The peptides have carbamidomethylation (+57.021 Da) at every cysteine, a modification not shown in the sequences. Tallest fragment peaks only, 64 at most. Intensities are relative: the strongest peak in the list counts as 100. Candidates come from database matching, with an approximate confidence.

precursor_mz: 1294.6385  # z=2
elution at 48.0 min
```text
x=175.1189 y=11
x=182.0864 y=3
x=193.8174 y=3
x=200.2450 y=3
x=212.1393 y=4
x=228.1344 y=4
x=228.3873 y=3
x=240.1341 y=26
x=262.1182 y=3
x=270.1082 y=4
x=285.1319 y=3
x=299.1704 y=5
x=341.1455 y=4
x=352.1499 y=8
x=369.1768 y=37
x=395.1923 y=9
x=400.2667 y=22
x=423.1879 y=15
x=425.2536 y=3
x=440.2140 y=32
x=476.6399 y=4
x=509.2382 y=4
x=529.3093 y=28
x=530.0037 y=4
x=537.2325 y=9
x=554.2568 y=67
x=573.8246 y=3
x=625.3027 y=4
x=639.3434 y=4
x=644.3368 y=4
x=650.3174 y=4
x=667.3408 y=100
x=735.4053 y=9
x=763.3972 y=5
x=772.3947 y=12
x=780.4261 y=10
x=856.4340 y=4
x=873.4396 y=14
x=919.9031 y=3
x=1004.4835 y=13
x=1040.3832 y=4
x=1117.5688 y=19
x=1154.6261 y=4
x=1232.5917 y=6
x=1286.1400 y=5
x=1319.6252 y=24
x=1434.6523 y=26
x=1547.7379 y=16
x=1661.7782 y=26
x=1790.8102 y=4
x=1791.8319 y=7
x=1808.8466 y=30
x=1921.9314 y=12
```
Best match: [Delta:H(2)C(2)]-VNEANLIFNIDSDLMTGADEPKR
Match confidence: fairly high
Explained intensity: 88% | Protein: Hypothetical lipoprotein (Fjoh_0823, A5FLQ8) | Residues: 377-399 | Species: Flavobacterium johnsoniae | Precursor neutral mass: 2587.262 Da | Stretches of unproven order: V1-N2, G17-A18, P21-K22
Explained peaks:
667.3408: b6
554.2568: b5
369.1768: b3
440.2140: b4
1808.8466: y16
529.3093: y4
240.1341: b2
1434.6523: y13
1661.7782: y15
1319.6252: y12
400.2667: y3
1117.5688: y10
1547.7379: y14
423.1879: b4-17
873.4396: y8
1004.4835: y9
772.3947: y7
1921.9314: y17
175.1189: y1
780.4261: b7
537.2325: b5-17
352.1499: b3-17
1791.8319: y16-17
1232.5917: y11
763.3972: b7-17
299.1704: ANL internal
1154.6261: b10
650.3174: b6-17
639.3434: a6
212.1393: a2
228.1344: NL internal
644.3368: y5
262.1182: FN internal

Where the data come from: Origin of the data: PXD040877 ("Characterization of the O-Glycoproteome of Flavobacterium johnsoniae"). The sample derives from Flavobacterium johnsoniae UW101. The sample: strain: UW101; extract: SDS-PAGE gel bands, trypsin digest. The protease here was trypsin. Recorded on Orbitrap Fusion Lumos.